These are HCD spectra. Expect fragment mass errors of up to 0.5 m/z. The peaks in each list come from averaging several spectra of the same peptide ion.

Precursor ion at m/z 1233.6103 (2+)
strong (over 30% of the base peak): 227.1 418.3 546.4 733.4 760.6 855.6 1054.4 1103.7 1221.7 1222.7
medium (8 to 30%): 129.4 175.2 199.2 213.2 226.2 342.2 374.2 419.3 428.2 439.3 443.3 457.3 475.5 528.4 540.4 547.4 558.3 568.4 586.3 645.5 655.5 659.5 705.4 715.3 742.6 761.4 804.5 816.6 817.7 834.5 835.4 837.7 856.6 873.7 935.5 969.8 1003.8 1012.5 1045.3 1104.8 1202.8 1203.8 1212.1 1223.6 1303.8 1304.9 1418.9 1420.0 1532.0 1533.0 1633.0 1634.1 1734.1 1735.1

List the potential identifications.
EDDPEFTTLDTVTELTIKPSSK
How sure: confident, 99%

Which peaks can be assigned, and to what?
418.3: y4, 546.4: y5, 659.5: y6, 760.6: y7, 873.7: y8, 1103.7: y10, 1202.8: y11, 1303.8: y12, 1418.9: y13, 1532.0: y14, 1633.0: y15, 1734.1: y16, 1054.4: y19²⁺, 457.3: b4, 586.3: b5, 733.4: b6, 834.5: b7, 935.5: b8, 528.4: y5-H2O, 742.6: y7-H2O, 855.6: y8-H2O, 1045.3: y19-H2O²⁺, 227.1: b2-H2O, 342.2: b3-H2O, 439.3: b4-H2O, 568.4: b5-H2O, 715.3: b6-H2O, 558.3: a5, 705.4: a6, 419.3: y4 iso1, 547.4: y5 iso1, 761.4: y7 iso1, 835.4: b7 iso1, 1104.8: y10 iso1, 1203.8: y11 iso1, 1304.9: y12 iso1, 1420.0: y13 iso1, 1533.0: y14 iso1, 1634.1: y15 iso1, 1735.1: y16 iso1

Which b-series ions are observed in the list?
b4, b5, b6, b7 and b8.

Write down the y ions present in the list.
y4, y5, y6, y7, y8, y10, y11, y12, y13, y14, y15, y16 and y19.

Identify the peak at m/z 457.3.
The ion at m/z 457.3 is b4, corresponding to the first 4 residues (EDDP), charge 1+.